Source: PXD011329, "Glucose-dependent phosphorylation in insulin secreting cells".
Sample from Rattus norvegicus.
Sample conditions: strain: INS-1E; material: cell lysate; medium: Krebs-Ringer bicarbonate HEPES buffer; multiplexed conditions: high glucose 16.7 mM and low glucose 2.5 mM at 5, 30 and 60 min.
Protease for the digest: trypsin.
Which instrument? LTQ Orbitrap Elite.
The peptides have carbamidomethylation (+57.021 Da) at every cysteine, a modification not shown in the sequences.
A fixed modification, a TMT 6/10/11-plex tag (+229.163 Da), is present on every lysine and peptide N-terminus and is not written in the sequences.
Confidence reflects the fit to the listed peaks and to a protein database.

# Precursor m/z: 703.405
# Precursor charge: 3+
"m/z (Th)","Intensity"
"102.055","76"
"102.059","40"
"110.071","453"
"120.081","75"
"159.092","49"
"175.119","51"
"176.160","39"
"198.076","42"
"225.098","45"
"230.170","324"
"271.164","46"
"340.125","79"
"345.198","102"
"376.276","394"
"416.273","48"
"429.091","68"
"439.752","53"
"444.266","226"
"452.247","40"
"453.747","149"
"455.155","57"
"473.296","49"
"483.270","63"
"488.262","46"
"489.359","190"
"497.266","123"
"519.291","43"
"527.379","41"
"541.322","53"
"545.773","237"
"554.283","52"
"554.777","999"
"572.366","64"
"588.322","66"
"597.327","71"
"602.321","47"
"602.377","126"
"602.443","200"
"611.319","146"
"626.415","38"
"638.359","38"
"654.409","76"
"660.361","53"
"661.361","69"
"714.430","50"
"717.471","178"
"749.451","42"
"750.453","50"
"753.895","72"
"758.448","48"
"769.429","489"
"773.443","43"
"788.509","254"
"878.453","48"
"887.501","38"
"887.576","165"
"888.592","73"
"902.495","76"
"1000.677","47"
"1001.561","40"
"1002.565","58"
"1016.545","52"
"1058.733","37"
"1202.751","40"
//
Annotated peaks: y1 376.276, y2 489.359, y3 602.443, y4 717.471, y5 788.509, y6 887.576, b1 345.198, b2 444.266, b3 541.322, b4 654.409, b5 769.429, b6++ 453.747, b7++ 497.266, b8++ 554.777, b9++ 611.319, b7-H2O++ 488.262, b8-H2O++ 545.773, a2 416.273, int. HS 225.098, int. DHS 340.125, int. DHSD 455.155, imm. H 110.071, intact tag 230.170
Interpretation: DVPIDHSDLVADLLK (99%)
Mods: only the fixed ones; Chemical formula: C89[13C]8H160N20[15N]2O29; Share of listed intensity explained: 69%; Organism: Rattus norvegicus; Observed mass: 2107.193 Da